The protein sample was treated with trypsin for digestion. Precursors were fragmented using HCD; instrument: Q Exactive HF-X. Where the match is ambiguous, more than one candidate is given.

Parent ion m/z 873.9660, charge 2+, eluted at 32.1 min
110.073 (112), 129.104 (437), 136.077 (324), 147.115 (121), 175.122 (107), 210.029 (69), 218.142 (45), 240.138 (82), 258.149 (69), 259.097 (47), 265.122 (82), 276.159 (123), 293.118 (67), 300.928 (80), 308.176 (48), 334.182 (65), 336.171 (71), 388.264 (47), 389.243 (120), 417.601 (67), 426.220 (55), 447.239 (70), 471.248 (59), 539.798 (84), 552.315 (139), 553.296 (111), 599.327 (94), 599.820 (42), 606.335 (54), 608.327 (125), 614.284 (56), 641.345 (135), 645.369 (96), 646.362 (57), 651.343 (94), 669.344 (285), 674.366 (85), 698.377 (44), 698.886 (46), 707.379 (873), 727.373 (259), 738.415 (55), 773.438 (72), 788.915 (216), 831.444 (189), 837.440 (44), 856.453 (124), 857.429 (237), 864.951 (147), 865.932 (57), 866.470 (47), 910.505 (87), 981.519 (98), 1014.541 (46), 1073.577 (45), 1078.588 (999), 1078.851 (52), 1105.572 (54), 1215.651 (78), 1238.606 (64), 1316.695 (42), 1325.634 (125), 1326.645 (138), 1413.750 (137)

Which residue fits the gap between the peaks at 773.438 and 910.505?
Gap 137.067: histidine (H), residue mass 137.059.

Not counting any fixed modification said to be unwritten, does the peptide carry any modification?
None.

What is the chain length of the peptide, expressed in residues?
Its length is 16 residues.

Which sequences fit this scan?
  GLYPTHPAHVQVSGQR (99%)

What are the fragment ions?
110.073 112 imm H
129.104 437 unknown
136.077 324 imm Y
147.115 121 unknown
175.122 107 y1
210.029 69 unknown
218.142 45 unknown
240.138 82 unknown
258.149 69 unknown
259.097 47 unknown
265.122 82 unknown
276.159 123 unknown
293.118 67 unknown
300.928 80 unknown
308.176 48 internal AHV
334.182 65 b3
336.171 71 internal PTH
388.264 47 unknown
389.243 120 unknown
417.601 67 unknown
426.220 55 unknown
447.239 70 y4
471.248 59 unknown
539.798 84 y10^2
552.315 139 unknown
553.296 111 unknown
599.327 94 y11-H2O^2
599.820 42 y11-NH3^2
606.335 54 unknown
608.327 125 y11^2
614.284 56 unknown
641.345 135 a6
645.369 96 unknown
646.362 57 unknown
651.343 94 b6-H2O
669.344 285 b6
674.366 85 y6
698.377 44 y13-H2O^2
698.886 46 unknown
707.379 873 y13^2
727.373 259 unknown
738.415 55 unknown
773.438 72 y7
788.915 216 y14^2
831.444 189 unknown
837.440 44 b8
856.453 124 unknown
857.429 237 unknown
864.951 147 prec-H2O^2
865.932 57 unknown
866.470 47 unknown
910.505 87 y8
981.519 98 y9
1014.541 46 unknown
1073.577 45 b10
1078.588 999 y10
1078.851 52 unknown
1105.572 54 unknown
1215.651 78 y11
1238.606 64 unknown
1316.695 42 y12
1325.634 125 unknown
1326.645 138 unknown
1413.750 137 y13

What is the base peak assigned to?
You are looking at y10 at m/z 1078.588, which corresponds to the last 10 residues (PAHVQVSGQR), charge 1+.

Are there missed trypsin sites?
There are none.

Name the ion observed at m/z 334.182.
The peak at m/z 334.182 is the ion b3, which here means the first 3 residues (GLY), charge 1+.

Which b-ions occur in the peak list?
b3, b6, b8 and b10.